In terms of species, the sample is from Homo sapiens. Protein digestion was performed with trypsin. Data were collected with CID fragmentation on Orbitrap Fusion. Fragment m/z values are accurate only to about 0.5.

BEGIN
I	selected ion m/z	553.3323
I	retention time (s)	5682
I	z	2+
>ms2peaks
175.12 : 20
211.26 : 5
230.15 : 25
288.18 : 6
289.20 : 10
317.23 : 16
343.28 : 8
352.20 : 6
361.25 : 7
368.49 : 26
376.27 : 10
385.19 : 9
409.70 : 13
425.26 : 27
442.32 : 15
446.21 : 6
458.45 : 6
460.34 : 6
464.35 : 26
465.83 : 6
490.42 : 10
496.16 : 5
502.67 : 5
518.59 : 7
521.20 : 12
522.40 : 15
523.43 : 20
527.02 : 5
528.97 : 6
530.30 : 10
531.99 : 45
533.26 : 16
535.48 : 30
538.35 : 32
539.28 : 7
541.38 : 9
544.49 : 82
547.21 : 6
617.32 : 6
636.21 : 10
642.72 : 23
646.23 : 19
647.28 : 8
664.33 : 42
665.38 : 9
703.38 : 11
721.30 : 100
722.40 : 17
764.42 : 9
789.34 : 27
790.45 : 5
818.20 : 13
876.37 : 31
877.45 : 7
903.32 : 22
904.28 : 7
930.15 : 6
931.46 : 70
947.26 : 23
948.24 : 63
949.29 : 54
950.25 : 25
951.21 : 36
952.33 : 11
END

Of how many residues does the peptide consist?
Its length is 8 residues.

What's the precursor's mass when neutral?
1104.650 Da, where the mass equals 2 times (m/z − 1.00728).

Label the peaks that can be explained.
175.12 y1 +R, 288.18 y2 +L, 385.19 y3 +P, 442.32 y4 +G, 789.34 y7 +FSL, 317.23 b1 +[+229.1629]-S, 464.35 b2 +F, 664.33 b4 +SL, 721.30 b5 +G, 931.46 b7 +PL, 425.26 y4-NH3, 446.21 b2-H2O, 533.26 b3-H2O, 646.23 b4-H2O, 703.38 b5-H2O, 289.20 a1, 523.43 a3, 544.49 precursor-H2O++, 647.28 b4-H2O isotope, 665.38 b4 isotope, 722.40 b5 isotope

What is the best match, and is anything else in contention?
[+229.1629]-SFSLGPLR [almost certain]

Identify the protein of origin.
Interferon-induced protein with tetratricopeptide repeats 5 (IFIT5, Q13325), residues 198 to 205.

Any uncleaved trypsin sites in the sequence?
There are none.

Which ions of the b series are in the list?
b1, b2, b4, b5 and b7.